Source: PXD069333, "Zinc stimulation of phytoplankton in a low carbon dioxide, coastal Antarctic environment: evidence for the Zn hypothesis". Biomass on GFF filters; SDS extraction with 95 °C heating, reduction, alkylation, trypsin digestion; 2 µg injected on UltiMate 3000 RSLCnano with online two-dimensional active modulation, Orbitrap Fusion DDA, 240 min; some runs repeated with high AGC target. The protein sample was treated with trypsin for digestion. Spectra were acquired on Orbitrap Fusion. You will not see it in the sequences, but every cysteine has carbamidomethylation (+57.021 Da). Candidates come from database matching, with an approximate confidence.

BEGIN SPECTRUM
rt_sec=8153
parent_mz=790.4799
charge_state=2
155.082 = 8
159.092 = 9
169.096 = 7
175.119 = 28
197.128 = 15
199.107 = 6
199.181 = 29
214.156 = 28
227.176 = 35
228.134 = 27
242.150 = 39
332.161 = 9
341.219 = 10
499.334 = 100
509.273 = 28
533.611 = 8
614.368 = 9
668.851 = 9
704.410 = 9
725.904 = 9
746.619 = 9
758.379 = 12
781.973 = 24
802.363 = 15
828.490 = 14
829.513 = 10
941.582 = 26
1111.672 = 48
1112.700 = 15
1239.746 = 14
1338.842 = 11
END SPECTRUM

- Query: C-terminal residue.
  R, that is, arginine.

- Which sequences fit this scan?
  QLVQGLLTIDPVKR
Certainty: 99%

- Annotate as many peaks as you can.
  175.119	y1
499.334	y4
614.368	y5
828.490	y7
941.582	y8
1111.672	y10
1239.746	y11
242.150	b2
341.219	b3
509.273	b5-NH3
214.156	a2
781.973	precursor-NH3++
197.128	PV internal
199.181	LL-CO internal
227.176	LL internal
228.134	VQ internal

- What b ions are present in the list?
  b2 and b3.

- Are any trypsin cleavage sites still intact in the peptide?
  The sequence shows 1: after K13.

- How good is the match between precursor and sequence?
  Calculated m/z: 790.4801; error: -0.3 ppm.

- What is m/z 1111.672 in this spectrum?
  The peak at m/z 1111.672 is the ion y10, which here means the last 10 residues (GLLTIDPVKR), charge 1+.